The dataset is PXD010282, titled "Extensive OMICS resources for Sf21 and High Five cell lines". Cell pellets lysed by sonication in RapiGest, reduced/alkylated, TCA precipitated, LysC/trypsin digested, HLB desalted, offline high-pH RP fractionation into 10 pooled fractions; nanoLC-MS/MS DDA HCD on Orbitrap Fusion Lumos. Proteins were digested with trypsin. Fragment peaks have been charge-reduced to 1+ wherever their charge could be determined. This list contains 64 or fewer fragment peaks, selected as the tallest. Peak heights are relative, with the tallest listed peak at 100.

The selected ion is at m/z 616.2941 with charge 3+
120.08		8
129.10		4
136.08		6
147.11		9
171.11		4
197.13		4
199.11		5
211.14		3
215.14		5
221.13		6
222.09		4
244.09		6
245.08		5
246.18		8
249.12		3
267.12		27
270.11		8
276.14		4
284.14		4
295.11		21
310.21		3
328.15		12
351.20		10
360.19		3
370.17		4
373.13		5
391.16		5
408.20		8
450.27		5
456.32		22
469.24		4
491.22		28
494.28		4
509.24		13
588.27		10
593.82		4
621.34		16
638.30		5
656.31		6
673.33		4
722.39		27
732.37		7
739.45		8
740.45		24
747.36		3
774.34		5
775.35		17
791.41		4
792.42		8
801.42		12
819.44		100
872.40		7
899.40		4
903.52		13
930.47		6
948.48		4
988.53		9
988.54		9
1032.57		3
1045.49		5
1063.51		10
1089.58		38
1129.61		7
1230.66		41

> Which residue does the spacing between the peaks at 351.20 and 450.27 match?
With a residue mass of 99.07, valine (V) matches the gap of 99.07.

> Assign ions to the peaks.
mz,ion
120.08,imm(F)
129.10,y1-H2O
136.08,imm(Y)
147.11,y1
171.11,internal PT-CO
197.13,internal IT-H2O
199.11,internal PT
215.14,internal IT
221.13,internal TF-CO
244.09,internal QD
245.08,internal DE
249.12,internal TF
267.12,a2
276.14,internal FQ
295.11,b2
328.15,internal EPT
351.20,y3
370.17,internal PTGN
373.13,internal QDE
391.16,internal FQD
408.20,b3
450.27,y4
469.24,internal PTGNV
509.24,b4
621.34,y6
638.30,b5-H2O
656.31,b5
722.39,y7
801.42,y8-H2O
819.44,y8
899.40,b7
930.47,y9-H2O
948.48,y9
1045.49,y10-H2O
1063.51,y10

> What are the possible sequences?
MYITFQDEPTGNVGFK, confident, 99%

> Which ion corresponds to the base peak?
The peak at m/z 819.44 is assigned to y8, which represents the last 8 residues (PTGNVGFK), charge 1+.

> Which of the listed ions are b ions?
b2, b3, b4, b5 and b7.

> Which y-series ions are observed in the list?
y1, y3, y4, y6, y7, y8, y9 and y10.

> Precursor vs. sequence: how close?
The deviation from the calculated m/z of 616.2942 is -0.1 ppm.